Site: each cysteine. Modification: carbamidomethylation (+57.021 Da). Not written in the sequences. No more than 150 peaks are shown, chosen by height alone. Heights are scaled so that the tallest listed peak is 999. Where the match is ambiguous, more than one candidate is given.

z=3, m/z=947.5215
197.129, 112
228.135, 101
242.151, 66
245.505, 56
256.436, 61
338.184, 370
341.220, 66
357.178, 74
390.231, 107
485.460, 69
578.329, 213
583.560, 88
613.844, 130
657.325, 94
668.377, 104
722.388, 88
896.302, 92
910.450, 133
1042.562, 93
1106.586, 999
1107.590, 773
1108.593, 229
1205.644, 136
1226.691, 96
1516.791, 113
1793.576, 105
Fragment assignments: 338.18 y2 +YR, 722.39 y6, 1106.59 y10, 1205.64 y11 +V, 228.14 b3 +IGG, 341.22 b4 +L, 1042.56 b11, 1226.69 b13 +IA, 668.38 b7-H2O, 197.13 VP internal, 357.18 STPA internal, 1107.59 y10 isotope, 1108.59 y10 2nd isotope
Best match: IGGLMTISTPAIAVFYVPVTSGVIDYR (0.90)
Calculated monoisotopic mass: 2839.5194 Da
Precursor error: +8.2 ppm
Matched intensity: 71%
Measured neutral mass: 2839.543 Da
Order not fixed by the main ion series: I1-G3, M5-A11, I12-A13, V14-Y16, P18-S21, G22-D25, Y26-R27

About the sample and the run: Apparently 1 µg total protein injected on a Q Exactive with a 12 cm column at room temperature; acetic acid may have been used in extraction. Enzyme: trypsin. Fragmentation by HCD.